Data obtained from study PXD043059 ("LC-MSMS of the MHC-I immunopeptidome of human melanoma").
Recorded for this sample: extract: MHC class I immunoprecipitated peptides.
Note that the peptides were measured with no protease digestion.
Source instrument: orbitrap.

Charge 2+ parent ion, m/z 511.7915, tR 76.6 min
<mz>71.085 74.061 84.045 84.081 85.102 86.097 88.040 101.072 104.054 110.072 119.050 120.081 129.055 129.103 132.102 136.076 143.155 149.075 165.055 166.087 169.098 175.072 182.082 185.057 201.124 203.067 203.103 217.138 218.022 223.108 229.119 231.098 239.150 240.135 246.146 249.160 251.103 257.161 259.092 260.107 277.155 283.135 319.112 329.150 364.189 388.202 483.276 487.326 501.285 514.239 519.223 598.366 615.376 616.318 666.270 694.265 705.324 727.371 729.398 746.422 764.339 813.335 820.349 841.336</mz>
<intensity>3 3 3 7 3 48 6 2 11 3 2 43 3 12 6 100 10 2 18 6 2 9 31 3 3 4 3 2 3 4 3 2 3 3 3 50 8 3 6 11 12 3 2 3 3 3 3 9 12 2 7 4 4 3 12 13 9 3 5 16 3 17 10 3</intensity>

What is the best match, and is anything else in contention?
- YLMQKLNL, probability 0.98

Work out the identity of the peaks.
imm Y 136.076; a_2 249.160; imm L/I 86.097; y_6 746.422; internal-LMQK 501.285; b_2 277.155; imm M 104.054; internal-MQ 260.107; y_4 487.326; imm K-NH3 84.081; b_4-NH3 519.223; y_1 132.102; y_6-NH3 729.398; y_5 615.376; y_5-NH3 598.366; imm Q-NH3 84.045; internal-MQK 388.202; internal-QK 257.161; y_2 246.146; y_2-NH3 229.119; imm Q 101.072

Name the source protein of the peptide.
Dual specificity protein phosphatase 6 (DUSP6, Q16828), residues 307 to 314.

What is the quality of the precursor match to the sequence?
The error is +5.3 ppm relative to the theoretical m/z of 511.7888.

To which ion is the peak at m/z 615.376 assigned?
The peak at m/z 615.376 belongs to y_5, i.e. the last 5 residues (QKLNL), charge 1+.